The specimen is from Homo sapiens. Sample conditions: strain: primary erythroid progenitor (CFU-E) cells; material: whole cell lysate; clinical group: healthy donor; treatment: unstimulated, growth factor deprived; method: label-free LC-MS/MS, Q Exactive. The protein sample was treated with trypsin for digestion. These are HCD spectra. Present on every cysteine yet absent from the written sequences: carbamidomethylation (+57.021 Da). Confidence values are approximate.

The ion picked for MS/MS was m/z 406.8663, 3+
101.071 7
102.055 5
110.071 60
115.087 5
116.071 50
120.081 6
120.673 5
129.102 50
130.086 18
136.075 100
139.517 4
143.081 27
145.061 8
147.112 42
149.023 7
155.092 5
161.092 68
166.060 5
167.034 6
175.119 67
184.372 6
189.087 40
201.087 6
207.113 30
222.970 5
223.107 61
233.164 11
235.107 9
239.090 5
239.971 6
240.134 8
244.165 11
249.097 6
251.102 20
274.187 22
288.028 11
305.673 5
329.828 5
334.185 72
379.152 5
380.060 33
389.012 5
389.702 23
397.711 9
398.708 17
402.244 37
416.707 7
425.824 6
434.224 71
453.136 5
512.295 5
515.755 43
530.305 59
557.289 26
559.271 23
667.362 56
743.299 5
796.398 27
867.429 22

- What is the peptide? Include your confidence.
  TSYAQ[Deamidated]HQQVR
Estimated confidence: 99%

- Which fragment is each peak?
  136.075 imm Y, 334.185 y5++, 434.224 y7++, 161.092 a2, 175.119 y1, 223.107 SY-CO internal, 110.071 imm H, 530.305 y4, 667.362 y5, 515.755 y8++, 189.087 b2, 402.244 y3, 207.113 YA-CO internal, 796.398 y6, 559.271 y9++, 274.187 y2, 251.102 SY internal, 398.708 y6++, 235.107 YA internal, 101.071 imm Q, 201.087 AQ[Deamidated] internal, 512.295 y4-H2O